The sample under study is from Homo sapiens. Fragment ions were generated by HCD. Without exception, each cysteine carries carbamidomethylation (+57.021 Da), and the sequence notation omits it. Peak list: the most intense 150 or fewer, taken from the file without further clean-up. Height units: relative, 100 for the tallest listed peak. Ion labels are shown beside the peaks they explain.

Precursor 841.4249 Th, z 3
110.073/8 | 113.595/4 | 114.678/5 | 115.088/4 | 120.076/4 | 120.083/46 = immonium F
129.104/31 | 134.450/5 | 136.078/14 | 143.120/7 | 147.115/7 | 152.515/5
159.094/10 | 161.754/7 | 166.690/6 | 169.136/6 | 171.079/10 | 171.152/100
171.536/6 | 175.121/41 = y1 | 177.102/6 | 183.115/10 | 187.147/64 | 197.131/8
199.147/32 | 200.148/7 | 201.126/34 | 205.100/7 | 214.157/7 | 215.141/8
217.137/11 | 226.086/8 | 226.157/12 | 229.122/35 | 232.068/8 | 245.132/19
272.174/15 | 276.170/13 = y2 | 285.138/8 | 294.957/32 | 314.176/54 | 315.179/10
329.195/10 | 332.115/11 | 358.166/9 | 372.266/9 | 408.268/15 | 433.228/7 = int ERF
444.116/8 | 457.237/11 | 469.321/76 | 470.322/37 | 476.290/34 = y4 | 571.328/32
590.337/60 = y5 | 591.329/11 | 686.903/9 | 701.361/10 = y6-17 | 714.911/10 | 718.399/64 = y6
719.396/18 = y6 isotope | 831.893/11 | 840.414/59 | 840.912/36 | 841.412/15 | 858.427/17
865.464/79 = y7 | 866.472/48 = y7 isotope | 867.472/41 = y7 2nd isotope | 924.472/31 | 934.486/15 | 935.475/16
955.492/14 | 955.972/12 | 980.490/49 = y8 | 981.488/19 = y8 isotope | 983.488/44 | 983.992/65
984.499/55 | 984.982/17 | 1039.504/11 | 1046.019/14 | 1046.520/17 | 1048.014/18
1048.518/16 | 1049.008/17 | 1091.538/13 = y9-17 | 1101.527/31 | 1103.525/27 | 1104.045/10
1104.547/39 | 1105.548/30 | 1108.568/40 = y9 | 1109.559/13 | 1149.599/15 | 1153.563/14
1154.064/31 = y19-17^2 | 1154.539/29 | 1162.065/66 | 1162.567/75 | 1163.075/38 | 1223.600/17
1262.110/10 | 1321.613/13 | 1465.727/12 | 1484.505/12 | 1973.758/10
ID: (ac)-RNLRERFGIDDQDFQNSLTR
P(correct): 90%
Calculated monoisotopic mass: 2521.2422 Da
Precursor mass error: +4.2 ppm
Share of listed intensity explained: 25%
Protein match: Phosphatidylinositol 5-phosphate 4-kinase type-2 alpha (PIP4K2A, P48426)
Position in protein: 99-118
Neutral mass: 2521.253 Da
Stretches of unproven order: R1-D11, S17-L18